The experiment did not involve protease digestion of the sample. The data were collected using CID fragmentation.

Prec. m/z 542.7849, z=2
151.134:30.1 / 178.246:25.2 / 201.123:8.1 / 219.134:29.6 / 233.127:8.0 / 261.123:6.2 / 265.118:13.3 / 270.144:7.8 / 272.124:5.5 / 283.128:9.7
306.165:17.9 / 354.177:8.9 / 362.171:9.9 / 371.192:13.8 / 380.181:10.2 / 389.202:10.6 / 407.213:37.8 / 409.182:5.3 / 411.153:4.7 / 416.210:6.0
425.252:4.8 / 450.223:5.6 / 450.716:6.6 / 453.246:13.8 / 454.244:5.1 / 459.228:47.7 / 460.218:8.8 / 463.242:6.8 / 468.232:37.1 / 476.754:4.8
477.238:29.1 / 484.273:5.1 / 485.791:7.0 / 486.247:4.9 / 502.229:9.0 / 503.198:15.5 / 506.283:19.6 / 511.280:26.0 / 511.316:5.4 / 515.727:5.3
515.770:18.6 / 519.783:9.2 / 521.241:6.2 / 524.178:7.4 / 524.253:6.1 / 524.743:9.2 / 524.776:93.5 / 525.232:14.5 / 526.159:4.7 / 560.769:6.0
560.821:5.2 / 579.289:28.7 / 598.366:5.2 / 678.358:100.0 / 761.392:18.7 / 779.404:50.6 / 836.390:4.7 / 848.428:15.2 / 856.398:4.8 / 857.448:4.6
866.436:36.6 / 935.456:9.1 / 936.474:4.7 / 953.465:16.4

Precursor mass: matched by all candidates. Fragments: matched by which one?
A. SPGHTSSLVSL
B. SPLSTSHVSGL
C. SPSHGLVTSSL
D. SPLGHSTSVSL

C fits best. Ion types: b and y; matched: 4 for A, 3 for B, 12 for C and 6 for D.

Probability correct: 0.99
Explained peaks:
m/z 201.123: y(2)-H2O
m/z 219.134: y(2)
m/z 272.124: b(3)
m/z 306.165: y(3)
m/z 389.202: y(4)-H2O
m/z 407.213: y(4)
m/z 409.182: b(4)
m/z 468.232: b(10)-H2O++
m/z 477.238: b(10)++
m/z 506.283: y(5)
m/z 579.289: b(6)
m/z 678.358: b(7)
m/z 761.392: b(8)-H2O
m/z 779.404: b(8)
m/z 848.428: b(9)-H2O
m/z 866.436: b(9)
m/z 935.456: b(10)-H2O
m/z 953.465: b(10)